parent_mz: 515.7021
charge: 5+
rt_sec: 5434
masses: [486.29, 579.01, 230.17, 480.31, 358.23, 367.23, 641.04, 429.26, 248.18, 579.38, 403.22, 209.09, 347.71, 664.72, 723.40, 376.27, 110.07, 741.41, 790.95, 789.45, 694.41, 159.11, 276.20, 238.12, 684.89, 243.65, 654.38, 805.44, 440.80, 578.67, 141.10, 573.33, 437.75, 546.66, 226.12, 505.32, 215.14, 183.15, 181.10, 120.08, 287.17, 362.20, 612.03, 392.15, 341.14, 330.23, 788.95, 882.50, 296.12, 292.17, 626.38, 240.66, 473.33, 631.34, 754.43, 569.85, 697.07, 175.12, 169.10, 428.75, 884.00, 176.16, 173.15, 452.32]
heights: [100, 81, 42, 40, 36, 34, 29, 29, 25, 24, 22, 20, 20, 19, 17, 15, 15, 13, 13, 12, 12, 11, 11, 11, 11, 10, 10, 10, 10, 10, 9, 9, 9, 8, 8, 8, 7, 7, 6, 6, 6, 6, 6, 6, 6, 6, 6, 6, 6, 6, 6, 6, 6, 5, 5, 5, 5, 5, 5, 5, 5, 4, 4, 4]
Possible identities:
1. [TMT6plex]-QAGPASVPLRTEEEFK[TMT6plex]K[TMT6plex] 0.99
Formula: C107[13C]12H195N26[15N]3O33
Precursor error: -1.7 ppm
Explained intensity: 53%
Bonds covered: 13 of 16
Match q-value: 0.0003
Organism: Mus musculus
Neutral mass: 2573.474 Da
Fragment annotation: y1 (376.27) | y3²⁺ (440.80) | y4²⁺ (505.32) | y5²⁺ (569.85) | y7²⁺ (684.89) | y9³⁺ (546.66) | y10³⁺ (579.01) | y11³⁺ (612.03) | y12³⁺ (641.04) | y13³⁺ (664.72) | y14³⁺ (697.07) | b1 (358.23) | b2 (429.26) | b3 (486.29) | b5 (654.38) | b6 (741.41) | y8-NH3²⁺ (754.43) | b6-H2O (723.40) | a1 (330.23) | a5 (626.38) | internal PA-CO (141.10) | internal PA (169.10) | internal AGP (226.12) | immonium F (120.08) | whole tag (230.17)

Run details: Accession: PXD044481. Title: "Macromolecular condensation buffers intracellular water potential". The sample was sourced from Mus musculus. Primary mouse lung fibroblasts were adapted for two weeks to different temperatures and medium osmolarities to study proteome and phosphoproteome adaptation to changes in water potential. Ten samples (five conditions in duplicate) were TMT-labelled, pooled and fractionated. Protease: trypsin. The measurements used Q Exactive as the mass spectrometer and HCD for fragmentation.